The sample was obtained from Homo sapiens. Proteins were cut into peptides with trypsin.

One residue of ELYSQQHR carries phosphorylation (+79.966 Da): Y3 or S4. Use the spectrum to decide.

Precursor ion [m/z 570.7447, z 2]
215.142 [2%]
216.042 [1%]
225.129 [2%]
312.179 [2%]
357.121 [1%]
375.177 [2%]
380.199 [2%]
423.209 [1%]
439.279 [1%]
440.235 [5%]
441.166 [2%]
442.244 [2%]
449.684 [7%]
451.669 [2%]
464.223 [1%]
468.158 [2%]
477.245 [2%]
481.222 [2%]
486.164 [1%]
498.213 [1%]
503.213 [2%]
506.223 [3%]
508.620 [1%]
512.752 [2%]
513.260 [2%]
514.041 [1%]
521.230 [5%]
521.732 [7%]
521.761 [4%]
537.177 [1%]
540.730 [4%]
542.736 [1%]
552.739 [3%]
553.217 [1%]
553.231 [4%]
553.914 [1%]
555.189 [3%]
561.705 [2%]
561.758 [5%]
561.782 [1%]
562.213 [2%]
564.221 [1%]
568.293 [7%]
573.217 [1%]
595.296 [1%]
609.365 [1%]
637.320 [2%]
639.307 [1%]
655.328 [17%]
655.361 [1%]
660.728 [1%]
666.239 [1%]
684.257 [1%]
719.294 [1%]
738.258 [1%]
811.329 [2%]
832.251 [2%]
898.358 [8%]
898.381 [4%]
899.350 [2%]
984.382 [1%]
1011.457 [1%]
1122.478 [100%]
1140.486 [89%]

When tested against b3 at 486.164 and y5 at 655.328, the placement at Y3 holds and the placement at S4 does not. Site assignment: Y3 (ELY(ph)SQQHR).

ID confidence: 99%
Identified fragments: a2 at 215.14 | immonium Y(ph) at 216.04 | y2 at 312.18 | y3-NH3 at 423.21 | y3 at 440.24 | y6-NH3++ at 441.17 | y6++ at 449.68 | b3-H2O at 468.16 | b3 at 486.16 | y7++ at 506.22 | prec-H3PO4++ at 521.76 | b4-H2O at 555.19 | y4 at 568.29 | y5-H2O at 637.32 | y5 at 655.33 | y6 at 898.36 | y7 at 1011.46 | prec at 1140.49